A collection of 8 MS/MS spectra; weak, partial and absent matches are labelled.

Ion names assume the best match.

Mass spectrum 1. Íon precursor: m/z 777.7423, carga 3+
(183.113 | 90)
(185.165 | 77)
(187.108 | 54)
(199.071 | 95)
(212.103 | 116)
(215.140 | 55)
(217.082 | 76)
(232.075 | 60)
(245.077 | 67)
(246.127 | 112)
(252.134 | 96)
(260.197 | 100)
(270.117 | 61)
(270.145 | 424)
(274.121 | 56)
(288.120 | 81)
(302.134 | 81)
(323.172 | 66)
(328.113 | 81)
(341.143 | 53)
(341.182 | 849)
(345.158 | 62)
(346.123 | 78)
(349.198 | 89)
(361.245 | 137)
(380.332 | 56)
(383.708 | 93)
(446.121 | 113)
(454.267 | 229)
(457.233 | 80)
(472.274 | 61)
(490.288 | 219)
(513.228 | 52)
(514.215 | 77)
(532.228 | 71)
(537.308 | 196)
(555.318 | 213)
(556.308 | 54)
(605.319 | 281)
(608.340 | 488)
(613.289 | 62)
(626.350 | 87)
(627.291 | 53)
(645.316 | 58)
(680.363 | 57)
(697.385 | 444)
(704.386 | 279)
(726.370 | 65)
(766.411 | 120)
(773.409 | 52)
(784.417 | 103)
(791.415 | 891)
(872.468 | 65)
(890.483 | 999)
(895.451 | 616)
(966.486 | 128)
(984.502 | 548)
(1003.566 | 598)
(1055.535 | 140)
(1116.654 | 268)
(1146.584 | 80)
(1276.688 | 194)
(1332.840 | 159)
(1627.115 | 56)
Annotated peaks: 890.483 -> y8, 791.415 -> y7, 341.182 -> b3, 895.451 -> b9-H2O, 1003.566 -> y9, 984.502 -> b10, 608.340 -> b6-H2O, 697.385 -> b7, 270.145 -> b2, 605.319 -> y5, 704.386 -> y6, 1116.654 -> y10, 454.267 -> b4, 490.288 -> y4, 555.318 -> b5, 537.308 -> b5-H2O, 1276.688 -> y11, 1055.535 -> b11, 361.245 -> y3, 966.486 -> b10-H2O, 766.411 -> b8-H2O, 246.127 -> internal C[Carbamidomethyl]L-CO, 784.417 -> b8, 260.197 -> y2, 252.134 -> b2-H2O, 199.071 -> internal SE-H2O, 626.350 -> b6, 328.113 -> internal DET-H2O, 302.134 -> internal SVD, 288.120 -> internal ASE, 346.123 -> internal DET, 217.082 -> internal SE, 245.077 -> internal DE, 323.172 -> b3-H2O, 872.468 -> y8-H2O, 345.158 -> internal AC[Carbamidomethyl]L, 472.274 -> y4-H2O, 232.075 -> internal AC[Carbamidomethyl], 680.363 -> b7-NH3, 274.121 -> internal C[Carbamidomethyl]L, 215.140 -> internal LT, 187.108 -> internal VS, 773.409 -> y7-H2O
Putative IDs:
#1 [Acetyl]-INALTAASEAAC[Carbamidomethyl]LIVSVDETIK, highly likely

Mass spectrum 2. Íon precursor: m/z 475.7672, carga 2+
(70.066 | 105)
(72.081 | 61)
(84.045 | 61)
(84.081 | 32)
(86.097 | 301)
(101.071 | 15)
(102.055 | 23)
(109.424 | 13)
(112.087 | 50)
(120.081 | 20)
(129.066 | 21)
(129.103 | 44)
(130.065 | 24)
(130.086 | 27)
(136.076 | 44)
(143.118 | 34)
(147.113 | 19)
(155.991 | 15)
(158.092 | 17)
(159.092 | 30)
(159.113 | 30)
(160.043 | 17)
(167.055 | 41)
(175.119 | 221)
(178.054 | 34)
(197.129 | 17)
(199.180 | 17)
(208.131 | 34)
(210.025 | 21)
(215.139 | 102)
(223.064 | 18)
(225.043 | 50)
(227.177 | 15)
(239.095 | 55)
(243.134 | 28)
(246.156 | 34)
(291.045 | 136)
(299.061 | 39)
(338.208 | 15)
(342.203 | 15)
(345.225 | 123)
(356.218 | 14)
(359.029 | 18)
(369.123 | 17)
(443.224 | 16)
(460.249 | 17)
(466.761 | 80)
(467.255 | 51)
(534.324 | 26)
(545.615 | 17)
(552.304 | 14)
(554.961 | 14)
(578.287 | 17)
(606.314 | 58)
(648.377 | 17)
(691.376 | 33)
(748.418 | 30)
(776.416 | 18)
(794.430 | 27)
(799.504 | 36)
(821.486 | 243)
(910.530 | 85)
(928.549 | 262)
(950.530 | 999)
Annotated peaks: 950.530 -> precursor, 86.097 -> immonium L/I, 821.486 -> y7, 175.119 -> y1, 345.225 -> y3, 215.139 -> a2, 466.761 -> precursor-H2O^2, 84.045 -> immonium E-H2O, 72.081 -> immonium V, 606.314 -> b5, 467.255 -> precursor-NH3^2, 112.087 -> immonium R-NH3, 246.156 -> y2, 691.376 -> y6-NH3, 748.418 -> a7, 243.134 -> b2, 102.055 -> a1, 776.416 -> b7, 578.287 -> y5-NH3, 158.092 -> y1-NH3, 338.208 -> b3-H2O, 356.218 -> b3
Putative IDs:
#1 EILLDVAR, carrying a sodium ion in place of a proton (+21.982 Da) at an undetermined site, highly likely

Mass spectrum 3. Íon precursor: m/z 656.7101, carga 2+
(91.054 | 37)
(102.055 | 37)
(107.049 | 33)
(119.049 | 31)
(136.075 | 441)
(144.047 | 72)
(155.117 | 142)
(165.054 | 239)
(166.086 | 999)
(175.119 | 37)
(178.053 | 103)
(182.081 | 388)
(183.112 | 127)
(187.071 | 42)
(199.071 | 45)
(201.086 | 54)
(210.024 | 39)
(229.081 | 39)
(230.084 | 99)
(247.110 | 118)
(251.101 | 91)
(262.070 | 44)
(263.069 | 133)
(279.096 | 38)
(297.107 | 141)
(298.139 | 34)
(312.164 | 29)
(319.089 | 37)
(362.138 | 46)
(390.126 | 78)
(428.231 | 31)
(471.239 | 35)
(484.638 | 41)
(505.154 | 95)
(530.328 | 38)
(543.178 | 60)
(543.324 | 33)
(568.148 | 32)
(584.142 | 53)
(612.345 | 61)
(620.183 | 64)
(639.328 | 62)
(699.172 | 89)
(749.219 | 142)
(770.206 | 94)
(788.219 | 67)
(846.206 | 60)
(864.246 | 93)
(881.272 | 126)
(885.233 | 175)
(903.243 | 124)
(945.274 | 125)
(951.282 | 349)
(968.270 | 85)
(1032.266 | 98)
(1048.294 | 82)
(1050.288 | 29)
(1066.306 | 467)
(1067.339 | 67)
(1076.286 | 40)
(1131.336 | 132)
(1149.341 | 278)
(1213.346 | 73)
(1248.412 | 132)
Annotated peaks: 1066.306 -> y9, 136.075 -> immonium Y, 182.081 -> y1, 951.282 -> y8, 1149.341 -> y10-CH4SO, 749.219 -> y6, 297.107 -> y2, 1131.336 -> b10, 183.112 -> b2-CH4SO, 881.272 -> b8-CH4SO, 945.274 -> b8, 247.110 -> b2, 505.154 -> y4, 864.246 -> y7, 1048.294 -> y9-H2O, 1213.346 -> y10, 1067.339 -> b10-CH4SO, 620.183 -> y5, 362.138 -> b3, 279.096 -> y2-H2O, 102.055 -> immonium E, 298.139 -> b3-CH4SO
Putative IDs:
#1 VM[Oxidation]DSDEDDADY with a sodium ion in place of a proton (+21.982 Da); the site is not settled, highly likely

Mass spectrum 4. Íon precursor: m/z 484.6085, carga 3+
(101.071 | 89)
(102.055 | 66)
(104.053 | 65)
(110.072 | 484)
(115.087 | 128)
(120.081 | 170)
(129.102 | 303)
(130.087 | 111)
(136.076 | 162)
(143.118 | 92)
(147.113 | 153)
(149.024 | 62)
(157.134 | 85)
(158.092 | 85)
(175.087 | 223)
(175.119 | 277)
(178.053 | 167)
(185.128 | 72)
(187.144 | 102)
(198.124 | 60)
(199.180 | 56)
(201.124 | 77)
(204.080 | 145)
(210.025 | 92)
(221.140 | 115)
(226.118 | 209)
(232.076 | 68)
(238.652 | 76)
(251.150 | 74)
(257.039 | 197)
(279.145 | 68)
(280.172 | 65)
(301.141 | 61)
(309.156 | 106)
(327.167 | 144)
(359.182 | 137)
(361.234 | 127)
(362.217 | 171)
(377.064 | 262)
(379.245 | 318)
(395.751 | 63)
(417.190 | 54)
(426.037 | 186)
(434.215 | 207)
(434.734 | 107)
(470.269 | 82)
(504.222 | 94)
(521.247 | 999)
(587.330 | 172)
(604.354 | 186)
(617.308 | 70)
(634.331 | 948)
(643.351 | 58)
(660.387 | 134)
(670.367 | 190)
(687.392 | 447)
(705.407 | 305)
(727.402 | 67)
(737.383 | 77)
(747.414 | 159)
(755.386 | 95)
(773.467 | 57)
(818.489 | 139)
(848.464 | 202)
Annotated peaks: 521.247 -> y4, 634.331 -> y5, 110.072 -> immonium H, 687.392 -> b6-H2O, 379.245 -> b3, 705.407 -> b6, 175.119 -> y1, 226.118 -> internal PQ, 434.215 -> y3, 848.464 -> y7, 604.354 -> b5, 587.330 -> b5-NH3, 362.217 -> b3-NH3, 747.414 -> y6, 327.167 -> internal PQT, 818.489 -> b7, 359.182 -> y2-H2O, 361.234 -> b3-H2O, 309.156 -> y5-NH3^2, 504.222 -> y4-NH3, 101.071 -> immonium Q, 158.092 -> y1-NH3, 201.124 -> internal IS, 238.652 -> b4^2, 251.150 -> internal IH, 617.308 -> y5-NH3, 198.124 -> internal PQ-CO, 417.190 -> y3-NH3
Putative IDs:
#1 KIHPQTIISGW[Oxidation]R, more likely than not

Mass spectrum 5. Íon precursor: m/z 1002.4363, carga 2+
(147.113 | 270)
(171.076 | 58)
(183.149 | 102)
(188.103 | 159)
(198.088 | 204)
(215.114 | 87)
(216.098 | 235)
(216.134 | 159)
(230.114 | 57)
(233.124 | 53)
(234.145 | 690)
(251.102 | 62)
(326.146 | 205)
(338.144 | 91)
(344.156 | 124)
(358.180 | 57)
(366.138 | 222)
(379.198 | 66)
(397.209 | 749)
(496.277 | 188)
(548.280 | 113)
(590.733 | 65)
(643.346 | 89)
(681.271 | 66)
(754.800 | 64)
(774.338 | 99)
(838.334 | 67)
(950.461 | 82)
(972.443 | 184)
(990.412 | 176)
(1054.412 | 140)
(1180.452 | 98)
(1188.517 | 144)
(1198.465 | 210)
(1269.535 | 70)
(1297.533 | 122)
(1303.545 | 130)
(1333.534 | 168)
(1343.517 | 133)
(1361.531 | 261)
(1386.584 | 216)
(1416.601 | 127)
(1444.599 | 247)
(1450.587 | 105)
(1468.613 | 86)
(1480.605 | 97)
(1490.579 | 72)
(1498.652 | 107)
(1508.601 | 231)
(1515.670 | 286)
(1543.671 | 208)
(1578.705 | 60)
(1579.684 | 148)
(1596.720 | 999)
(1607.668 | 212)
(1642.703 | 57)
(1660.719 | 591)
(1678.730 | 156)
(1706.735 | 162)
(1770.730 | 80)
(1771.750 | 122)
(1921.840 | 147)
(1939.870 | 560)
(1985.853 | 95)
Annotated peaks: 1596.720 -> y14-CH4SO, 397.209 -> y3, 234.145 -> y2, 1660.719 -> y14, 147.113 -> y1, 1361.531 -> b12, 1444.599 -> b13-CH4SO, 216.098 -> b2, 1508.601 -> b13, 1386.584 -> y12-CH4SO, 1607.668 -> b14, 1198.465 -> b11, 1543.671 -> b14-CH4SO, 326.146 -> b3-H2O, 198.088 -> b2-H2O, 496.277 -> y4, 990.412 -> b9-CH4SO, 1333.534 -> a12, 1706.735 -> b15-CH4SO, 188.103 -> a2, 216.134 -> y2-H2O, 1188.517 -> y10, 1054.412 -> b9, 1343.517 -> b12-H2O, 1303.545 -> y11, 344.156 -> b3, 1771.750 -> y15-NH3, 1297.533 -> b12-CH4SO, 1450.587 -> y12, 1180.452 -> b11-H2O, 1480.605 -> a13, 643.346 -> y5, 950.461 -> y8, 1770.730 -> b15, 1490.579 -> b13-H2O, 379.198 -> y3-H2O, 251.102 -> internal SY, 230.114 -> internal TQ, 1642.703 -> y14-H2O, 358.180 -> internal PIM[Oxidation]
Putative IDs:
#1 NTQPIM[Oxidation]DTDGSYFVYSK, carrying a sodium ion in place of a proton (+21.982 Da) at an undetermined site, highly likely

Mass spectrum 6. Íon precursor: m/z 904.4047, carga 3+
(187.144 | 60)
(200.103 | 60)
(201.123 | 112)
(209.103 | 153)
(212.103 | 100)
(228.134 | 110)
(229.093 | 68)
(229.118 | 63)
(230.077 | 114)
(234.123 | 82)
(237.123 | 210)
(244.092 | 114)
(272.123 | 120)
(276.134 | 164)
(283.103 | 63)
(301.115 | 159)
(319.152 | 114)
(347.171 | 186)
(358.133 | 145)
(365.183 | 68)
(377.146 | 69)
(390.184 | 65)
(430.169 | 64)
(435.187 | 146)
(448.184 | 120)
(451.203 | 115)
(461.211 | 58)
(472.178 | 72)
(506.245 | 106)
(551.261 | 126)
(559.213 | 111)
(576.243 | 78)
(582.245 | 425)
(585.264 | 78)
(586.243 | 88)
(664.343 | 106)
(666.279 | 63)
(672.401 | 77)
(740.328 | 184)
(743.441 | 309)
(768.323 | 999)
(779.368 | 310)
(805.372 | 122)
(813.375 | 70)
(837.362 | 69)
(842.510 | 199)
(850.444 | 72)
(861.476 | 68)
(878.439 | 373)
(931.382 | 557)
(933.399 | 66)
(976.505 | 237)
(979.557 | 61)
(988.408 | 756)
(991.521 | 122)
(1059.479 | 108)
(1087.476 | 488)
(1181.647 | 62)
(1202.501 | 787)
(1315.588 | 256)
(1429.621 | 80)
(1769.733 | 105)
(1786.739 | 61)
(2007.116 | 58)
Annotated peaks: 768.323 -> b7, 1202.501 -> b11, 988.408 -> b9, 931.382 -> b8, 1087.476 -> b10, 582.245 -> b6, 1315.588 -> b12, 237.123 -> y2, 347.171 -> y3-H2O, 740.328 -> a7, 276.134 -> internal FQ, 301.115 -> internal ADN, 209.103 -> b2, 435.187 -> internal YGVD, 358.133 -> internal NNE, 448.184 -> internal ADNF, 272.123 -> internal GVD, 451.203 -> b5, 244.092 -> internal NE, 230.077 -> internal DN, 319.152 -> b3-H2O, 201.123 -> internal DI-CO, 228.134 -> internal IN, 1059.479 -> a10, 1769.733 -> b16-NH3, 1429.621 -> b13, 472.178 -> internal NNEN, 377.146 -> internal DNF, 229.093 -> internal NN, 365.183 -> y3, 229.118 -> internal DI, 200.103 -> internal AQ, 461.211 -> internal NFQA
Putative IDs:
#1 HAQGGMWYGVDINNENIADNFQAF, almost certain

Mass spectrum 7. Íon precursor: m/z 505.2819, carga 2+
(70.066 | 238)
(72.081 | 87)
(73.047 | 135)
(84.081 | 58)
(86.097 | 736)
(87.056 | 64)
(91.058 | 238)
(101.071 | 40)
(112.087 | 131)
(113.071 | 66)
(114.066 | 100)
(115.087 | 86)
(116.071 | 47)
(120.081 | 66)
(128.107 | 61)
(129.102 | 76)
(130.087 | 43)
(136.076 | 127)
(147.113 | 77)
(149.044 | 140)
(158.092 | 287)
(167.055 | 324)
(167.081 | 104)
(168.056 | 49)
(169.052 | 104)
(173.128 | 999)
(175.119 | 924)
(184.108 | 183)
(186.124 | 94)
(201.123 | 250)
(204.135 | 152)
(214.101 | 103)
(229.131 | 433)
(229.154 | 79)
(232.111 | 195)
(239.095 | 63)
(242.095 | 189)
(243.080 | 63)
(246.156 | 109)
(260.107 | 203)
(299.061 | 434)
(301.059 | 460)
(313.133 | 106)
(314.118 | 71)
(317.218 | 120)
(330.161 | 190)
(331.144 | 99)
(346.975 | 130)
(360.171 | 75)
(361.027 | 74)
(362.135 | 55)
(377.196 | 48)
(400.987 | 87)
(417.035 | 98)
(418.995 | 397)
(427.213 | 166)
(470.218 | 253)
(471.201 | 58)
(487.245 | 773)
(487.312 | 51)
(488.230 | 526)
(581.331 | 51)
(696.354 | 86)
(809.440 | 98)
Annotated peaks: 173.128 -> a2, 86.097 -> immonium L/I, 201.123 -> b2, 204.135 -> y2, 136.076 -> immonium Y, 317.218 -> y3, 809.440 -> y7, 186.124 -> y2-H2O, 696.354 -> y6, 147.113 -> y1, 129.102 -> y1-H2O, 84.081 -> immonium K-NH3, 581.331 -> y5, 130.087 -> y1-NH3
Putative IDs:
#1 SILDTYLGK, highly likely

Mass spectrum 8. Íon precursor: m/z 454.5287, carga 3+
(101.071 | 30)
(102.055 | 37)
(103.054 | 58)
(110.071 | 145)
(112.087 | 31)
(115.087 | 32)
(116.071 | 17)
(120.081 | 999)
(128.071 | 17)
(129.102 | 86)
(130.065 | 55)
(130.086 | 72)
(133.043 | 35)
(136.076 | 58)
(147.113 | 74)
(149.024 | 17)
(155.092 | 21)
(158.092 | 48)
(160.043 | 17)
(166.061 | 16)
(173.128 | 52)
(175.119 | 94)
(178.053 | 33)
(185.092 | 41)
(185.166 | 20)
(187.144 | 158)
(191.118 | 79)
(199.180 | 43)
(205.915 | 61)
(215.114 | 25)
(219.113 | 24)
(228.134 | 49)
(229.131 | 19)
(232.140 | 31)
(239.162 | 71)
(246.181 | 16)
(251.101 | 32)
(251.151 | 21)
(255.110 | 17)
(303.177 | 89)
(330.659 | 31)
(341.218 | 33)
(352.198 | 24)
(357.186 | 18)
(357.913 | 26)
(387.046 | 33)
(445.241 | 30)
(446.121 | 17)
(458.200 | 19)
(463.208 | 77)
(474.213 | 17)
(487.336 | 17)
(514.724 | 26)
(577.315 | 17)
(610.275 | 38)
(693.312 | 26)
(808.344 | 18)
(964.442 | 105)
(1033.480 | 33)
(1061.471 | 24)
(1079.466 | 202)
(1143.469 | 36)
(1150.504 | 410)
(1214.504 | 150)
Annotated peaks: 120.081 -> immonium F, 1150.504 -> y10-CH4SO, 1079.466 -> y9-CH4SO, 1214.504 -> y10, 964.442 -> y8-CH4SO, 175.119 -> y1, 303.177 -> y3, 191.118 -> a2, 463.208 -> y4, 158.092 -> y1-NH3, 610.275 -> y5, 1143.469 -> y9, 133.043 -> immonium C(cam), 232.140 -> y2, 112.087 -> immonium R-NH3, 693.312 -> y6-CH4SO, 514.724 -> y8^2, 215.114 -> y2-NH3, 219.113 -> b2, 458.200 -> internal ADRD, 808.344 -> y7-CH4SO
Putative IDs:
#1 FADRDM[Oxidation]FC[Carbamidomethyl]AGR, almost certain

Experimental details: The material is from Mus musculus. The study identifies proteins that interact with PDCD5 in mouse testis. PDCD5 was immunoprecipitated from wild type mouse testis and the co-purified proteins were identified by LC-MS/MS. PDCD5 immunoprecipitation from testis; SDS-PAGE, in-gel reduction, alkylation and trypsin digestion; C18 StageTip cleanup; nano-LC on 25 cm C18 column, 30 min gradient; Q Exactive Plus, HCD, data-dependent acquisition. The protein sample was treated with trypsin for digestion. Instrument = Q Exactive Plus. The software merged each recognised isotope cluster into one peak at charge 1.